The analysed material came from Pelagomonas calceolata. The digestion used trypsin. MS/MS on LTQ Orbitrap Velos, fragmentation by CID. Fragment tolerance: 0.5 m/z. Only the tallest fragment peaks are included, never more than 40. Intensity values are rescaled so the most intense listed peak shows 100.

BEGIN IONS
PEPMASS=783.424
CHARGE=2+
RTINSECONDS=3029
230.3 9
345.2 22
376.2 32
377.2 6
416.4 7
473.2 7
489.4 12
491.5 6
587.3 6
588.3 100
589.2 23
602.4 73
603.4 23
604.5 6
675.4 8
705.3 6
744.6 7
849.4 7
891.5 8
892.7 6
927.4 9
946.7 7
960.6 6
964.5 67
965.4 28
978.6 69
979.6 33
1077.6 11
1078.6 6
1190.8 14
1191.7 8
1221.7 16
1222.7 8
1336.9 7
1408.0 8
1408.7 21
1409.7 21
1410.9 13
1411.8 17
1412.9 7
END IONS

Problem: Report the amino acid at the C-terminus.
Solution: Lysine, symbol K.

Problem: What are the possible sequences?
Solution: [TMT6plex]-DAGDSSSDLLK[TMT6plex]
Probability correct: 99%

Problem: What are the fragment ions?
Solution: {"588.3": "b4", "602.4": "y3", "978.6": "y7", "964.5": "b8", "979.6": "y7 isotope", "376.2": "y1", "965.4": "b8 isotope", "603.4": "y3 isotope", "589.2": "b4 isotope", "345.2": "b1", "1221.7": "y10", "489.4": "y2", "1077.6": "b9", "1222.7": "y10 isotope", "891.5": "y6", "675.4": "b5", "416.4": "b2", "849.4": "b7", "473.2": "b3", "960.6": "y7-H2O", "377.2": "y1 isotope", "892.7": "y6 isotope", "1078.6": "b9 isotope"}

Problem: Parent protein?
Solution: Uncharacterized protein (PCAL00307_LOCUS15288, A0A7S4A0H7), residues 89 to 99.